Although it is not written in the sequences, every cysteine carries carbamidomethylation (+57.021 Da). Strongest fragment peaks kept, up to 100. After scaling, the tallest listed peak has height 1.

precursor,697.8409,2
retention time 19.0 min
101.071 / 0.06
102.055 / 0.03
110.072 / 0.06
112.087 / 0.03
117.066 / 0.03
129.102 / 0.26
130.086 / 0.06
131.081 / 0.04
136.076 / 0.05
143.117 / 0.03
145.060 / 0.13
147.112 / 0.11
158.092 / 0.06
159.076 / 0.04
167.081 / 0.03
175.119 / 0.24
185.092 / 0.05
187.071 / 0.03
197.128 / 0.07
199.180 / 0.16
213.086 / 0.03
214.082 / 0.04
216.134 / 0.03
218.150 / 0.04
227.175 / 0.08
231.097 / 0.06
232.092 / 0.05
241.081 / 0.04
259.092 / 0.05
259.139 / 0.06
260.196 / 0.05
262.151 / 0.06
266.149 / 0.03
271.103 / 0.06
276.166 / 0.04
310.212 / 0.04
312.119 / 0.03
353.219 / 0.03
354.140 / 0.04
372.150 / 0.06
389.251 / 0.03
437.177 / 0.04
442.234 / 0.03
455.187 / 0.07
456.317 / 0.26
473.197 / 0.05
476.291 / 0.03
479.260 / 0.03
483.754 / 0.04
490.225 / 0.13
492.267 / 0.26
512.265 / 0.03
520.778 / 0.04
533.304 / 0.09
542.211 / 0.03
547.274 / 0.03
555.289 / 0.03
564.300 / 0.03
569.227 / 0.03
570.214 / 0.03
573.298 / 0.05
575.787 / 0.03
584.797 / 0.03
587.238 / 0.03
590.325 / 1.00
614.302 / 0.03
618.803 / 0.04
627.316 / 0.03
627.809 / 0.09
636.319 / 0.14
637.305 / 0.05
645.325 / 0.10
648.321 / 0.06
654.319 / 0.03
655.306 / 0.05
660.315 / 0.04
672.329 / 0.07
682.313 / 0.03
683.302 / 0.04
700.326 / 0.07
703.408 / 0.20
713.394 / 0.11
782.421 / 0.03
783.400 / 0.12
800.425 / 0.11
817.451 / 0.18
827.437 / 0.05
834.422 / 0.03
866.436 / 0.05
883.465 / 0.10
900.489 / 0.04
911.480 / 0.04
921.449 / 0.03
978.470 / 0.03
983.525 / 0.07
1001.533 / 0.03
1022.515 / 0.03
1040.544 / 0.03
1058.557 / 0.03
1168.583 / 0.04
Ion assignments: no ion series assigned
First choice: not identified

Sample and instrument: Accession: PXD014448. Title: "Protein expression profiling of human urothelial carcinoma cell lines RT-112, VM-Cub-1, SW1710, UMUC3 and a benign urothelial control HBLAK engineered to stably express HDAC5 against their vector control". The material is from Homo sapiens. Sample conditions: strain: RT-112; material: cultured cells; genotype: HDAC5 overexpression (lentiviral); health: urothelial carcinoma; medium: DMEM GlutaMAX with 10% fetal calf serum. Digestion of the proteins employed trypsin. Peptides were fragmented with HCD and the spectra were recorded on Q Exactive.